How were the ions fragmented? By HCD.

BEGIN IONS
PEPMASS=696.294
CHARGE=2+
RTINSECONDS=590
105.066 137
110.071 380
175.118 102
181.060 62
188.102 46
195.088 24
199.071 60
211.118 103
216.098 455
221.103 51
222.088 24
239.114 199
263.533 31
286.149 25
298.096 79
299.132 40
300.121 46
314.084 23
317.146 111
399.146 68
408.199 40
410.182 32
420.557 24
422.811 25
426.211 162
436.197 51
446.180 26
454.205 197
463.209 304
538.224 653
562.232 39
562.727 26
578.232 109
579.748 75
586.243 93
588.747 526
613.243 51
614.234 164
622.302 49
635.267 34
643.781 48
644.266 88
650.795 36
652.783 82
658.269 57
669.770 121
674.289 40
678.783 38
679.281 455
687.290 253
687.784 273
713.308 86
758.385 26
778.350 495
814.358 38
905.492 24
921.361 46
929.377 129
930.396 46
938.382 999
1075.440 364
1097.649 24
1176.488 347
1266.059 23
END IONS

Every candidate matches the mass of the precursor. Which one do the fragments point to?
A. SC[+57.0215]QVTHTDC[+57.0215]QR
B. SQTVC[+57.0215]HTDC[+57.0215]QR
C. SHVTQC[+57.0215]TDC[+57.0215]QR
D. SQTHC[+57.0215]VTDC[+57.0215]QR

Result: D, SQTHC[+57.0215]VTDC[+57.0215]QR. A count of matched b and y ions gives 8 for A, 14 for B, 8 for C and 18 for D.

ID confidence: firm, 99%
Interpreted peaks:
110.07: imm. H
175.12: y1
188.10: a2
199.07: b2-NH3
211.12: TH-CO internal
216.10: b2
221.10: TH-H2O internal
239.11: TH internal
286.15: y2-NH3
298.10: HC[+57.0215] internal
299.13: b3-H2O
300.12: b3-NH3
317.15: b3
399.15: THC[+57.0215] internal
426.21: a4
436.20: b4-H2O
446.18: y3-NH3
454.21: b4
463.21: y3
538.22: y8++
578.23: y4
579.75: y9-H2O++
586.24: a5
588.75: y9++
614.23: b5
644.27: y10-NH3++
652.78: y10++
679.28: y5
687.29: precursor-H2O++
687.78: precursor-NH3++
713.31: b6
778.35: y6
814.36: b7
921.36: y7-NH3
929.38: b8
938.38: y7
1075.44: y8
1176.49: y9